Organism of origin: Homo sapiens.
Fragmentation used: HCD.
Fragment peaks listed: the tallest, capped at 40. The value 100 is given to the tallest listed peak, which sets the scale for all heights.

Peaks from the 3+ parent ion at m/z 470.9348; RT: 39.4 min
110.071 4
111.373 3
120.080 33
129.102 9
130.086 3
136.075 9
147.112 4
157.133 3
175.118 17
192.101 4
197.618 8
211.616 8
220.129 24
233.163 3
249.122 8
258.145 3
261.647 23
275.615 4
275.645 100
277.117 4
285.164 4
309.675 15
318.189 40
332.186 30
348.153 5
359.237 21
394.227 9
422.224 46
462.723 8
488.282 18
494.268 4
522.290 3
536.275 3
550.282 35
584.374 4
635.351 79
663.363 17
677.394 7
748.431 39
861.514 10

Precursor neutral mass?
1409.783 Da, from (m/z − 1.00728) × 3.

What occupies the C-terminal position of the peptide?
Arginine, written R.

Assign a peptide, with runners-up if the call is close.
  RQHQIIFEAIR, probability 99%

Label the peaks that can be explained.
ion	m/z
y1	175.118
y3	359.237
y4	488.282
y5	635.351
y6	748.431
y7	861.514
b2	285.164
b3	422.224
b3++	211.616
b4	550.282
b4++	275.645
b5	663.363
b5++	332.186
a3	394.227
a4	522.290
internal FE-CO	249.122
internal FE	277.117
internal FEA	348.153
immonium H	110.071
immonium F	120.080

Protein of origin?
MAM domain-containing protein 2 (MAMDC2, Q7Z304), residues 634 to 644.

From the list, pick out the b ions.
b2, b3, b4 and b5.